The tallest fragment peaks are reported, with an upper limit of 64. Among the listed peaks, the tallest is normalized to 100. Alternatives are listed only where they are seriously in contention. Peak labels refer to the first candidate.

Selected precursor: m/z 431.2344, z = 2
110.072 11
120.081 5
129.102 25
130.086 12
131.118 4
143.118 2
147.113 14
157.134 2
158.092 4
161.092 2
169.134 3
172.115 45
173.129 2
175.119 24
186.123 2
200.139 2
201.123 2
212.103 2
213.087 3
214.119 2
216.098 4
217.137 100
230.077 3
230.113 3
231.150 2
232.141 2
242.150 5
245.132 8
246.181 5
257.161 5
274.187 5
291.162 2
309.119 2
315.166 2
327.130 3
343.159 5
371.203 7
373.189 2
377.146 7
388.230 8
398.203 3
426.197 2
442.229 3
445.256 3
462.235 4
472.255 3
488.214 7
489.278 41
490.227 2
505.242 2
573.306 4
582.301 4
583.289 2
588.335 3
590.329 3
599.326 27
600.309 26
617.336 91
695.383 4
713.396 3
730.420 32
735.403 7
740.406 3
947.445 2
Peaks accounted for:
158.092	y1-NH3
175.119	y1
186.123	internal NV-CO
212.103	internal QT-H2O
214.119	internal NV
216.098	internal TN
217.137	a2
230.113	internal QT
242.150	internal LQ
245.132	b2
257.161	y2-NH3
274.187	y2
315.166	internal TNV
371.203	y3-NH3
373.189	b3
388.230	y3
472.255	y4-NH3
489.278	y4
599.326	y5-H2O
600.309	y5-NH3
617.336	y5
713.396	y6-NH3
730.420	y6
Call: MLQTNVR
Assignment confidence: secure
Formula: C35H64N12O11S
Theoretical neutral mass: 860.4538 Da
Matched intensity: 65%
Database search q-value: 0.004
Observed mass: 860.454 Da
Specificity: one end was not made by the enzyme
Order not fixed by the main ion series: none

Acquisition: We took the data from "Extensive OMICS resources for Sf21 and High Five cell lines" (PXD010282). Species listed for the study: Spodoptera frugiperda and Trichoplusia ni. Recorded for this sample: strain: Sf21; material: cells; extract: tryptic peptides, high pH reversed-phase prefractionated; method: MaxQuant Andromeda peak list, HCD FTMS. The proteins underwent trypsin digestion. The peak lists were processed by MaxQuant, which moves fragments of known charge to their 1+ m/z.